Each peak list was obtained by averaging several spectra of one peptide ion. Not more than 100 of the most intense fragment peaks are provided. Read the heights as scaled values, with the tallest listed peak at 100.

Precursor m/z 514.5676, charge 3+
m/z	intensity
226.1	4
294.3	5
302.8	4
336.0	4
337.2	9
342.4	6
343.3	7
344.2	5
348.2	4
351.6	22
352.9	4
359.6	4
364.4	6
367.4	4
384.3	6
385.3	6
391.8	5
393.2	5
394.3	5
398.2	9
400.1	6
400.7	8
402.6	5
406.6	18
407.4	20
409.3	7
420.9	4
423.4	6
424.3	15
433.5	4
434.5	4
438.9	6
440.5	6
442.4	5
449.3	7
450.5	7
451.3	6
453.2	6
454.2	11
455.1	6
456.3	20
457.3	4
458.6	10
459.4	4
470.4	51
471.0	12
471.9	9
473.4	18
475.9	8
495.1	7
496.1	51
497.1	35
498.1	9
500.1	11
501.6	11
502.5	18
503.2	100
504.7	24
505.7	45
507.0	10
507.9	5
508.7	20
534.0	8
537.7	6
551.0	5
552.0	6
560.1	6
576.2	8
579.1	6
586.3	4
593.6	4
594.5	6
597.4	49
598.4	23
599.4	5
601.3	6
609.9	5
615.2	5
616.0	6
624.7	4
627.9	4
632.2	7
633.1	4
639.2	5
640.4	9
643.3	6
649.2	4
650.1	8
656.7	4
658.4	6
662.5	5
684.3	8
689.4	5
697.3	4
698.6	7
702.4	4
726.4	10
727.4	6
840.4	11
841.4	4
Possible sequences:
- KKSY[Phospho]DNESSYIK 50%
- KKS[Phospho]YDNESSYIK 50%
Localization is not certain.
Matched peaks under the best match: y3 423.4, y5 597.4, y6 726.4, y7 840.4, b5 702.4, b5(2+) 351.6, b7(2+) 473.4, y5+i 598.4, y6+i 727.4, y7+i 841.4

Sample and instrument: The analysed material came from Plasmodium falciparum. Spectra were acquired by CID fragmentation. Fragment masses are of low resolution, good to about 0.5 m/z.